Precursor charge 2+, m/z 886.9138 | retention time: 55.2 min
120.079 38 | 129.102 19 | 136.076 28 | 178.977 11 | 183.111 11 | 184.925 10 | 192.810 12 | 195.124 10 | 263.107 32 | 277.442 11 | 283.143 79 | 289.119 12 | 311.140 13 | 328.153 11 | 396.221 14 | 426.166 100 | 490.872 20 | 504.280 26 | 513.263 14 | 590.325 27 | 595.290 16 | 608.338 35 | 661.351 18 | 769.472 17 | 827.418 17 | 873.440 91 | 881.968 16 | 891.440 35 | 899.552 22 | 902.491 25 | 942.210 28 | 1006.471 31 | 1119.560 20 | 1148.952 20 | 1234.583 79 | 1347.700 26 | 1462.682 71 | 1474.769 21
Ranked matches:
1. FYDIDLDTETEQVKG (confidence 0.99)
PTMs: none
Monoisotopic mass: 1771.8152 Da
Precursor error: -1.2 ppm
Matched intensity: 56%
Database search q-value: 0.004
From protein: Monofunctional C1-tetrahydrofolate synthase, mitochondrial (MTHFD1L, Q6UB35)
Residues: 962-976
Taxon: Homo sapiens
Measured neutral mass: 1771.813 Da
Interpreted peaks:
mz,ion
661.351,y6+
891.440,y8+
1006.471,y9+
1119.560,y10+
1234.583,y11+
1462.682,y13+
311.140,b2+
426.166,b3+
873.440,y8-H2O+
283.143,a2+
120.079,imm(F)
136.076,imm(Y)

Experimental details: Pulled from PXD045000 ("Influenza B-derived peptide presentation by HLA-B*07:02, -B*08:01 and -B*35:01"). The sample originates from Homo sapiens. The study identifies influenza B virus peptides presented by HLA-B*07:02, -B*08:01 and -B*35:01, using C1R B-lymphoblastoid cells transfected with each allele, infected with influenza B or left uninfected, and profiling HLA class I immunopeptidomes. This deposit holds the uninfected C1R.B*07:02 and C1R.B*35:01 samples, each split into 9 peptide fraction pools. Conditions of this sample: strain: C1R.B*07:02; material: B-lymphoblastoid cells; genotype: transfected with HLA-B*07:02; treatment: uninfected; extract: HLA class I peptides immunopurified with W6/32 antibody; fraction: pool 9. The peptides were analyzed without enzymatic digestion. Measurements were performed with Q Exactive as the instrument.